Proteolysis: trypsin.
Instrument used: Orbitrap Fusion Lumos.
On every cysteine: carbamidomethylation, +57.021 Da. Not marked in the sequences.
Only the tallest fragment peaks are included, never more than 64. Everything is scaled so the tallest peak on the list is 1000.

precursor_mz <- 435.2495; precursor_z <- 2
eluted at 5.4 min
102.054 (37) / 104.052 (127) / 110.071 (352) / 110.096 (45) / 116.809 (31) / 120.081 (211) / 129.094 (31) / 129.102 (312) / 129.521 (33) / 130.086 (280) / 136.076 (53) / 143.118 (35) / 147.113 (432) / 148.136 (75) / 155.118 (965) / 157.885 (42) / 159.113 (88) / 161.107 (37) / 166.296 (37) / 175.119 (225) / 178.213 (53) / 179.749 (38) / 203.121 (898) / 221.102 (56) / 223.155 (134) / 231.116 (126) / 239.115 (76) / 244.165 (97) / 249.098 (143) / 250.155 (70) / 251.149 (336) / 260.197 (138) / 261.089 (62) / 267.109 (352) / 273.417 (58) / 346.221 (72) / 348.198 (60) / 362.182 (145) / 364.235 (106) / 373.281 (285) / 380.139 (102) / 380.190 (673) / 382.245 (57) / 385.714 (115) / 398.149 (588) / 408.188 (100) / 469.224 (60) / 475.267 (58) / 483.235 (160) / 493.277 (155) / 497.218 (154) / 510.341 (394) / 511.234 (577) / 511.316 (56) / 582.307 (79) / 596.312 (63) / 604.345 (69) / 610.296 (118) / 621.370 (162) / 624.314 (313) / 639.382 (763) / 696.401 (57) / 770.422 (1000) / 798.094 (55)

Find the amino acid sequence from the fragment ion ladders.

Precursor record: m/z 435.2495 | charge 2+ | neutral mass 868.484 Da.

Series: y; read from: C-terminus; start: water plus a proton (19.018):
y1 147.113: +128.095 = K
y2 260.197: +113.084 = L/I
y3 373.281: +113.084 = L/I
y4 510.341: +137.060 = H
y5 639.382: +129.041 = E
y6 770.422: +131.040 = M
Remainder from the last y ion to MH+: 99.07 = V

b series, N-terminal residue first, counted from a proton (1.007):
b2 231.116: +230.109 = tentatively E + T, or M + V, order unknown
b4 497.218: +266.102 = tentatively E + H, order unknown
b5 610.296: +113.078 = L/I
Mass difference, last b ion to MH+ minus H2O: 241.19 = tentatively K + L/I, order unknown

Matched peptide: VMEHLLK. Calculated mass: 868.484 Da. The steps do not tell L from I, so the letters chosen there are not shown by the ladders.

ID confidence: 99%
Ion assignments: {"102.054": "immonium E", "104.052": "immonium M", "110.071": "immonium H", "129.102": "y_1-H2O", "130.086": "y_1-NH3", "147.113": "y_1", "203.121": "a_2", "223.155": "int. HL-CO", "231.116": "b_2", "239.115": "int. EH-CO", "249.098": "int. EH-H2O", "251.149": "int. HL", "260.197": "y_2", "261.089": "int. ME", "267.109": "int. EH", "362.182": "int. EHL-H2O", "364.235": "int. HLL", "373.281": "y_3", "380.139": "int. MEH-H2O", "380.190": "int. EHL", "385.714": "y_6++", "398.149": "int. MEH", "469.224": "a_4", "493.277": "int. EHLL", "497.218": "b_4", "510.341": "y_4", "511.234": "int. MEHL", "582.307": "a_5", "610.296": "b_5", "621.370": "y_5-H2O", "639.382": "y_5", "770.422": "y_6"}